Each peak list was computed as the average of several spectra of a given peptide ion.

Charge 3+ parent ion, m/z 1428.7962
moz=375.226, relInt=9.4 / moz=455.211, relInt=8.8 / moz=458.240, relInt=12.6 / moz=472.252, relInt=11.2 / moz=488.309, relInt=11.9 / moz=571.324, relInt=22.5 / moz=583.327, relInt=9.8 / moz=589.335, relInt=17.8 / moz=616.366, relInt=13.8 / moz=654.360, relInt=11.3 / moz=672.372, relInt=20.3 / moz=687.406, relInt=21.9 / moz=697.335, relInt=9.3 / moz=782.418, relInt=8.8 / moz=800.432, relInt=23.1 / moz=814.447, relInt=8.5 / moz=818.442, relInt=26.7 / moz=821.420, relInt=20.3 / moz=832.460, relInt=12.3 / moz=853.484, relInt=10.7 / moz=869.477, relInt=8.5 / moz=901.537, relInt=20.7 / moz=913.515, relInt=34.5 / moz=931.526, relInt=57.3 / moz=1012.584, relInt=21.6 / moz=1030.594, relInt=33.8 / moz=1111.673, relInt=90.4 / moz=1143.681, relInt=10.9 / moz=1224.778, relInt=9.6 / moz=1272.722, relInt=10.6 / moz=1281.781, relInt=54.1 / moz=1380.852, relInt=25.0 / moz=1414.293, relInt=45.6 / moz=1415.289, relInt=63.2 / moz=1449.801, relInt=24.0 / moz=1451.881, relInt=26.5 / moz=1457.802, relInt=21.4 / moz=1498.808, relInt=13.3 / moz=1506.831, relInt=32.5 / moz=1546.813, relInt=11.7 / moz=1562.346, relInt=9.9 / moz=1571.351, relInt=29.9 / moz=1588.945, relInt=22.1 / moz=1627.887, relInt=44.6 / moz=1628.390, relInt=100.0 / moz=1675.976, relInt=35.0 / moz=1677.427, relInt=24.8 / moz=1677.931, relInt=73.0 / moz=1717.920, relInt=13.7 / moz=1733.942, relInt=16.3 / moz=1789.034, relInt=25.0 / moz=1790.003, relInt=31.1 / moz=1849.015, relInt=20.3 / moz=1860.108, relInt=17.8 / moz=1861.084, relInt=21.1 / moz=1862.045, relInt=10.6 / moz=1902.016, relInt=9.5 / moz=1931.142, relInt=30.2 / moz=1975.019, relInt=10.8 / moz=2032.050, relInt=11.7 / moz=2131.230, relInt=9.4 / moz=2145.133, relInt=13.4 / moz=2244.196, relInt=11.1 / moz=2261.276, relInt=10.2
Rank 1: VAFGTLTQLVLENAPVEEIETVAALSHAVGLPITLAQLDIK (confidence 99%)
Molecular formula: C195H323N47O60 | Monoisotopic mass: 4283.3668 Da | Matched intensity: 76% | Backbone bonds with an ion: 23 of 40 | From protein: Glycerol dehydrogenase (gldA, P0A9S5) | Organism: Escherichia coli | Residues whose order the peaks leave open: V1-L6, T7-Q8, P15-E20, T21-V22, G30-L31, P32-I33, T34-L35, D39-K41
Interpreted peaks:
- 375.23: y3 +DIK
- 488.31: y4 +L
- 616.37: y5 +Q
- 687.41: y6 +A
- 901.54: y8 +TL
- 1111.67: y10 +PI
- 1281.78: y12 +GL
- 1380.85: y13 +V
- 1451.88: y14 +A
- 1588.95: y15 +H
- 1675.98: y16 +S
- 1789.03: y17 +L
- 1860.11: y18 +A
- 1931.14: y19 +A
- 2131.23: y21 +TV
- 1414.29: y27^2+
- 1449.80: y28^2+ +A
- 1506.83: y29^2+ +N
- 1571.35: y30^2+ +E
- 1627.89: y31^2+ +L
- 1677.43: y32^2+ +V
- 589.34: b6
- 818.44: b8 +TQ
- 931.53: b9 +L
- 1030.59: b10 +V
- 1143.68: b11 +L
- 1272.72: b12 +E
- 1457.80: b14 +NA
- 1562.35: y30-H2O^2+
- 458.24: b5-H2O
- 571.32: b6-H2O
- 672.37: b7-H2O
- 800.43: b8-H2O
- 913.52: b9-H2O
- 1012.58: b10-H2O
- 455.21: PVEE internal
- 697.34: PVEEIE internal
- 1628.39: y31^2+ isotope
- 1677.93: y32^2+ isotope
- 1861.08: y18 isotope

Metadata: The sample material stems from Escherichia coli. Peptides were fragmented with HCD.